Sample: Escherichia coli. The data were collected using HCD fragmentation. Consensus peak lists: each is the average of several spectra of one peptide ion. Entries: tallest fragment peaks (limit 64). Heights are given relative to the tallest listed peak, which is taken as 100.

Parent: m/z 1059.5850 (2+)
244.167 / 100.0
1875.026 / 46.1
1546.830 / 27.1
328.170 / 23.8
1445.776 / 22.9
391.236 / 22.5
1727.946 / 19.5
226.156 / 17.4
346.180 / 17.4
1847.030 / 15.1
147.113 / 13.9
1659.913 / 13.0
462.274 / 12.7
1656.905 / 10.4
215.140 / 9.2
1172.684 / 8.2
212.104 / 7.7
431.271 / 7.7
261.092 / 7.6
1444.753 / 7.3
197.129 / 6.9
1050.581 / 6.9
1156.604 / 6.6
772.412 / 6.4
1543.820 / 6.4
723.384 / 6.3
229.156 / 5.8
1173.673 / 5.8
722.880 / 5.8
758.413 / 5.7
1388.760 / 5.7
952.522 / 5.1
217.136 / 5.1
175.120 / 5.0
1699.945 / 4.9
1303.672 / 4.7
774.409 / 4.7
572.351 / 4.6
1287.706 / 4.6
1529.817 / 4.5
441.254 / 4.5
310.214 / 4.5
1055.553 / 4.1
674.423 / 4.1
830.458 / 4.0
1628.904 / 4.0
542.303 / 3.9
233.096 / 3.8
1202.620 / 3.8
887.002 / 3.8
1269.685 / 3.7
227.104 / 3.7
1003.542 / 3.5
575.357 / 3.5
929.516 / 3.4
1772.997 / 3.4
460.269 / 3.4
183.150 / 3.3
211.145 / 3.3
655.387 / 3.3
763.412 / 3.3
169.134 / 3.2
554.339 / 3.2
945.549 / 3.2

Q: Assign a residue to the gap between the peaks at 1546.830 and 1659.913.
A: Observed difference: 113.083. Matching residue: leucine or isoleucine (L/I). Residue mass: 113.084.

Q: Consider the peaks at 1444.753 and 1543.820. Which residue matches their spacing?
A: gap=99.067; residue=valine (V); residue mass=99.068

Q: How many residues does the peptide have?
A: It has 19 residues.

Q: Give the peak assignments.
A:
147.113 y1 +K
244.167 y2 +P
391.236 y3 +F
462.274 y4 +A
575.357 y5 +I
674.423 y6 +V
945.549 y8 +RD
1172.684 y10 +NI
1287.706 y11 +D
1388.760 y12 +T
1445.776 y13 +G
1546.830 y14 +T
1659.913 y15 +L
830.458 y15++
1772.997 y16 +L
887.002 y16++
952.522 y17++ +M
215.140 b2 +LT
346.180 b3 +M
572.351 b5 +LL
1444.753 b13
722.880 b13++
1543.820 b14 +V
772.412 b14++
1656.905 b15 +I
1727.946 b16 +A
1875.026 b17 +F
226.156 y2-H2O
197.129 b2-H2O
328.170 b3-H2O
441.254 b4-H2O
554.339 b5-H2O
655.387 b6-H2O
1156.604 b11-NH3
763.412 b14-H2O++
1628.904 a15
1699.945 a16
1847.030 a17
1050.581 precursor-H2O++
233.096 internal TM
431.271 internal VIAF
723.384 b13++ isotope
1173.673 y10 isotope

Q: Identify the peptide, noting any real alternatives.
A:
1. LTMLLTGTDNIRDVIAFPK: very high

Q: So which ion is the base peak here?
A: m/z 244.167 is assigned as y2, that is, the last 2 residues (PK), charge 1+.

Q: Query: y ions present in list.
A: y1, y2, y3, y4, y5, y6, y8, y10, y11, y12, y13, y14, y15, y16 and y17.

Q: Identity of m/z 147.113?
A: m/z 147.113 corresponds to y1, i.e. the last residue (K), charge 1+.

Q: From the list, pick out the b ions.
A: b2, b3, b5, b13, b14, b15, b16 and b17.